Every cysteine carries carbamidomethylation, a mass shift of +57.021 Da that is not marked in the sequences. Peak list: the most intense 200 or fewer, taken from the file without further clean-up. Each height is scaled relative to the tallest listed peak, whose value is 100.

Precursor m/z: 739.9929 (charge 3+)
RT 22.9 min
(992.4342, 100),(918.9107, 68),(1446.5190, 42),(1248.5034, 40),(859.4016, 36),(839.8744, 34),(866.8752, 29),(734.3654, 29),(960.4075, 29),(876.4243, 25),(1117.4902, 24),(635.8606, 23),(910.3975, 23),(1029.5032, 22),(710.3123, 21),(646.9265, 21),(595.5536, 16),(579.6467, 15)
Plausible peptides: unknown

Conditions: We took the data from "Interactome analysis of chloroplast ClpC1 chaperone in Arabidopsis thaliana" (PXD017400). Taxon: Arabidopsis thaliana. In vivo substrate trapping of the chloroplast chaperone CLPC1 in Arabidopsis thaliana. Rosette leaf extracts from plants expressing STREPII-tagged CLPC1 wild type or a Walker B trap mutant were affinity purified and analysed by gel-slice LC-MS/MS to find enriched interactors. Sample details: material: rosette leaf, StrepTactin affinity eluate. Proteins were proteolysed with trypsin. The spectra were recorded on Q Exactive.